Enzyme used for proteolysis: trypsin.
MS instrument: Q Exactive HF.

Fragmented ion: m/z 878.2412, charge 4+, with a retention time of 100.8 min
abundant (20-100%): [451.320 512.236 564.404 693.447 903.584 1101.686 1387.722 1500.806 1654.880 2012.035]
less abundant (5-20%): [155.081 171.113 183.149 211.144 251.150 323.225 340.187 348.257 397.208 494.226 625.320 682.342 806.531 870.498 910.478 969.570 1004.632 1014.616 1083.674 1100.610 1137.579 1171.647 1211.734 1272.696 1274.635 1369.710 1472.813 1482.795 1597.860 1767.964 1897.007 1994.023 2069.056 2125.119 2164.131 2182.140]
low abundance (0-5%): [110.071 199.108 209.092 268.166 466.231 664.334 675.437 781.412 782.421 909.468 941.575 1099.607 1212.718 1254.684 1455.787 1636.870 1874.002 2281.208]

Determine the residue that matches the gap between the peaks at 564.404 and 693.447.
Observed 129.043, residue mass 129.043, matched to glutamate (E).

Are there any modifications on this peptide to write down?
Affirmative: a TMTpro tag on the N-terminus and a TMTpro tag on K27.

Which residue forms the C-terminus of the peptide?
Lysine, written K.

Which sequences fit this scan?
[TMTpro]-IHISDVMATDLPGLEDLGVQPTPLELK[TMTpro], very strong

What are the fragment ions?
451.320 = y1; 564.404 = y2; 693.447 = y3; 806.531 = y4; 903.584 = y5; 1004.632 = y6; 1101.686 = y7; 870.498 = b5; 969.570 = b6; 1100.610 = b7; 1171.647 = b8; 1272.696 = b9; 1387.722 = b10; 1500.806 = b11; 1597.860 = b12; 1654.880 = b13; 1767.964 = b14; 1897.007 = b15; 2012.035 = b16; 2125.119 = b17; 2182.140 = b18; 2281.208 = b19; 675.437 = y3-H2O; 1083.674 = y7-H2O; 1211.734 = y8-H2O; 1212.718 = y8-NH3; 1254.684 = b9-H2O; 1369.710 = b10-H2O; 1482.795 = b11-H2O; 1636.870 = b13-H2O; 1994.023 = b16-H2O; 2164.131 = b18-H2O; 941.575 = a6; 1472.813 = a11; 155.081 = int(PG); 171.113 = int(GL); 183.149 = int(LP-CO); 199.108 = int(PT); 211.144 = int(LP); 251.150 = int(HI); 268.166 = int(LPG); 340.187 = int(PLE); 397.208 = int(PGLE); 512.236 = int(PGLED); 625.320 = int(PGLEDL); 110.071 = immonium H

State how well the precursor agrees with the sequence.
Against the calculated m/z of 878.2410, the error is +0.3 ppm.

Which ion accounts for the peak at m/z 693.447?
m/z 693.447 corresponds to y3, i.e. the last 3 residues (ELK), charge 1+.